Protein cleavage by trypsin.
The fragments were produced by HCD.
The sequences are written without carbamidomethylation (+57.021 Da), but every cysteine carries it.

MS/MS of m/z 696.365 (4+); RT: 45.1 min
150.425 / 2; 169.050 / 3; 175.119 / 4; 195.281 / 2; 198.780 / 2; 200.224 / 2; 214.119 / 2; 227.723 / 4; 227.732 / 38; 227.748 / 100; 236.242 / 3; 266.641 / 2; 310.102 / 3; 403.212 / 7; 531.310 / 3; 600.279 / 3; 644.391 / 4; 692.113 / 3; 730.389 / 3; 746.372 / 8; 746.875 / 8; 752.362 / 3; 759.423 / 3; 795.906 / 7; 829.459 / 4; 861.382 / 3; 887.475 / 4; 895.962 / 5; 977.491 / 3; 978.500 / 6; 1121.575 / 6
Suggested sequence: NGQGFILVYSLVNQQSFQDIKPMR, probability 0.99
Share of listed intensity explained: 30% | Bonds covered: 12 of 23 | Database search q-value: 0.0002 | Residues the ladder does not order: N1-L7, S10-L11, N13-Q15, S16-F17, P22-M23
Peak labels: 175.119 is y1; 403.212 is y3; 531.310 is y4; 644.391 is y5; 759.423 is y6; 887.475 is y7; 1121.575 is y9; 746.372 is y12++; 795.906 is y13++; 895.962 is y15++; 977.491 is y16++; 730.389 is b7; 829.459 is b8; 600.279 is b6-NH3; 692.113 is prec-NH3++++; 746.875 is y12++ M+1